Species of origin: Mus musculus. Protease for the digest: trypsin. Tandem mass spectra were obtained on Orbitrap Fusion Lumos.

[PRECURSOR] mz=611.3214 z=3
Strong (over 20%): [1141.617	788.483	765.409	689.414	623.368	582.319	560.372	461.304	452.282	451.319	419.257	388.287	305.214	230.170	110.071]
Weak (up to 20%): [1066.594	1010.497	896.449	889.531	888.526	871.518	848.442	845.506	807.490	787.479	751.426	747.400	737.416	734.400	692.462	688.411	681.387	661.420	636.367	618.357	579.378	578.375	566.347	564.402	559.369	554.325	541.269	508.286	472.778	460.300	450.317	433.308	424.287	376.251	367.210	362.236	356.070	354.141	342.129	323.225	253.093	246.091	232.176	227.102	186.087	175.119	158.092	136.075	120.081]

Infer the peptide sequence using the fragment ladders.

Converting the precursor at m/z 611.3214 (3+) to neutral mass gives 1830.942 Da.

y-ion ladder, read starting at the C-terminus, from H2O plus a proton (19.018):
y1 451.319: +432.301 = K(+304.21)
y2 566.347: +115.028 = D
y3 623.368: +57.021 = G
y4 751.426: +128.058 = Q
Difference between MH+ and the last y ion: 1080.52 = a stretch that the mass alone does not identify

b-ion series, N-terminus onward, starting at 1.007 (a proton):
b1 452.282: +451.275 = F with the terminal +304.21
b3 636.367: +184.085 = a gap (could be P + S, in either order)
b4 765.409: +129.042 = E
b5 896.449: +131.040 = M
b6 1010.497: +114.048 = N

From b 1010.497, y 751.426 and the neutral mass: 71.03 = A

These steps get as far as [+304.2071]-F[184.085 Da]EMNAQGDK[+304.2071], leaving the gaps open.

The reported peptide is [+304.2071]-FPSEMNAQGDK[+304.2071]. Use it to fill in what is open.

Gap 184.085 -> PS (184.085)
Total: 1830.943 Da calculated, 1830.942 Da from the precursor.

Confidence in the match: 99%
Peak assignments:
451.319,y1
566.347,y2
623.368,y3
751.426,y4
452.282,b1
636.367,b3
765.409,b4
896.449,b5
1010.497,b6
433.308,y1-H2O
734.400,y4-NH3
367.210,y4-H2O²⁺
618.357,b3-H2O
747.400,b4-H2O
424.287,a1
737.416,a4
120.081,immonium F
305.214,whole tag
Further peaks fit a co-eluting peptide: [+304.2071]-GVVEVTHDLQK[+304.2071] (3+, m/z 611.70): b2 461.304, b3 560.372, y2 579.378, b4 689.414, y3 692.462, b5 788.483, y4 807.490, b6 889.531, b8 1141.617